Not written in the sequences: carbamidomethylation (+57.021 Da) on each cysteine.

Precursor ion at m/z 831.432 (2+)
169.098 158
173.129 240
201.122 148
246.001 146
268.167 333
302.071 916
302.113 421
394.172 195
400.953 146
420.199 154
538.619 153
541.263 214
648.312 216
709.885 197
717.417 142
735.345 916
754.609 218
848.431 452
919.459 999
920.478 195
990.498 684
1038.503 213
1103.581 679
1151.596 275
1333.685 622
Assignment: SIQTELAAISDIMNR, probability 0.99
Modified residues: none; Molecular formula: C69H120N20O25S; Matched intensity: 59%; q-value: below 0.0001; From protein: DNA mismatch repair protein MutL (mutL, A0A3Q8C934); Position in protein: 162-176; Neutral mass: 1660.849 Da; Stretches of unproven order: S1-I2, T4-E5, D11-I12, M13-R15
Assignments:
169.098 158 unassigned
173.129 240 a2
201.122 148 b2
246.001 146 unassigned
268.167 333 unassigned
302.071 916 unassigned
302.113 421 unassigned
394.172 195 unassigned
400.953 146 unassigned
420.199 154 y3
538.619 153 unassigned
541.263 214 b5-H2O
648.312 216 y5
709.885 197 unassigned
717.417 142 unassigned
735.345 916 y6
754.609 218 unassigned
848.431 452 y7
919.459 999 y8
920.478 195 unassigned
990.498 684 y9
1038.503 213 unassigned
1103.581 679 y10
1151.596 275 unassigned
1333.685 622 y12

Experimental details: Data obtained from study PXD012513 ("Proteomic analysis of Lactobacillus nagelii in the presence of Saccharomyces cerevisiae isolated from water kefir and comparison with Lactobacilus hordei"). Recorded for this sample: organism: Liquorilactobacillus hordei; strain: TMW 1.1822; material: whole culture cells; treatment: none (single culture); time: 10 hour; medium: water kefir medium. Enzyme: trypsin. Instrument: Q Exactive HF; fragmentation: HCD.